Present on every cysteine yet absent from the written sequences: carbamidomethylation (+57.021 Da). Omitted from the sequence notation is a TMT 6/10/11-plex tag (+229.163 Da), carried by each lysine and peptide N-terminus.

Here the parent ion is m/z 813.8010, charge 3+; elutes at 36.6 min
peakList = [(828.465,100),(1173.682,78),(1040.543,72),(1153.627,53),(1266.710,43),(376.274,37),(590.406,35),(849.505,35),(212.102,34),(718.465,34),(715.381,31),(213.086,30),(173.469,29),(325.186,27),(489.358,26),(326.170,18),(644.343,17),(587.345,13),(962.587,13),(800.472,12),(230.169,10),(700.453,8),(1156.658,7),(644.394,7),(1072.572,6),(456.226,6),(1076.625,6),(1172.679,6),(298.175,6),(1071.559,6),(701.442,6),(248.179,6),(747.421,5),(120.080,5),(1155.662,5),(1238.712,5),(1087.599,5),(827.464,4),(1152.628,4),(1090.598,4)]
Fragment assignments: y1 +K (376.274); y2 +L (489.358); y3 +T (590.406); y4 +Q (718.465); y5 +M (849.505); y6 +L (962.587); y7 +N (1076.625); y8 +P (1173.682); y8^2 (587.345); b4 (644.343); b5 +A (715.381); b6 +L (828.465); b8 +PD (1040.543); b9 +L (1153.627); b10 +I (1266.710); y4-H2O (700.453); y4-NH3 (701.442); y8-H2O (1155.662); y8-NH3 (1156.658); a6 (800.472); a10 (1238.712); PN internal (212.102); PD internal (213.086); IPN internal (325.186); LPD internal (326.170); PNLM internal (456.226); tag ion (230.169)
Suggested sequence: LGEDALPDLIPNLMQTLK
Certainty: almost certain
Elemental formula: C104[13C]8H189N23[15N]2O32S
Monoisotopic mass: 2438.3860 Da
Cleavages seen: 13 of 17
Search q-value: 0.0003
Taxon: Chaetomium thermophilum
Measured neutral mass: 2438.381 Da

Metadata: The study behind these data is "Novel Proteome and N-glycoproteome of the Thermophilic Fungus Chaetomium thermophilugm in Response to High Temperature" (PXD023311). In terms of species, the sample is from Thermochaetoides thermophila. The sample: strain: CGMCC 3.17990; material: mycelium; medium: CCM medium; time: 3 days growth; temperature: 30, 50 and 55 °C mixed in one TMT set; fraction: 13. Proteins were digested with trypsin. Instrument: Q Exactive Plus; fragmentation: HCD.